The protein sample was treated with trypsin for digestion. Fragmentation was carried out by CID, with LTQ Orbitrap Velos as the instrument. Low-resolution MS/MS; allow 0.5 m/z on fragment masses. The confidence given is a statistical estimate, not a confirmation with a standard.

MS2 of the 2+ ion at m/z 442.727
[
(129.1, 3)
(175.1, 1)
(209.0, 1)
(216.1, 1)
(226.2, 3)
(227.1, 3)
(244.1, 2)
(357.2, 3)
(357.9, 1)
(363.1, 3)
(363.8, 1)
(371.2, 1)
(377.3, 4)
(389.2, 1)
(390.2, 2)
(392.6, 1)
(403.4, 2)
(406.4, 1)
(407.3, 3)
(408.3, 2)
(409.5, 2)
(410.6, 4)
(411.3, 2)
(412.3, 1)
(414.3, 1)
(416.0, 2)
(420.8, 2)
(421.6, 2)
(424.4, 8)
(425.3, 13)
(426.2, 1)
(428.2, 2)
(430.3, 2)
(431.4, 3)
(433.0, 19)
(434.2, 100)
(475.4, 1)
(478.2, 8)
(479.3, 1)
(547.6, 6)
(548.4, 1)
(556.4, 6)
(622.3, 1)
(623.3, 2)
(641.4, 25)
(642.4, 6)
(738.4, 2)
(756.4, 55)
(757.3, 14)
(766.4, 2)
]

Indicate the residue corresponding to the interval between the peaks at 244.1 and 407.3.
The distance between the peaks is 163.2, which fits the residue mass of tyrosine (Y), 163.1.

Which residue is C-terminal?
Arginine, i.e. R.

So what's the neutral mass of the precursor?
Result 883.439 Da; calc: (m/z − 1.00728) × 2.

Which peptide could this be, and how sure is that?
KDYTTTR (confident)

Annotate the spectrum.
434.2: parent-H2O++ | 756.4: y6 | 641.4: y5 | 757.3: y6 isotope | 478.2: y4 | 642.4: y5 isotope | 377.3: y3 | 226.2: b2-H2O | 407.3: b3 | 738.4: y6-H2O | 244.1: b2 | 479.3: y4 isotope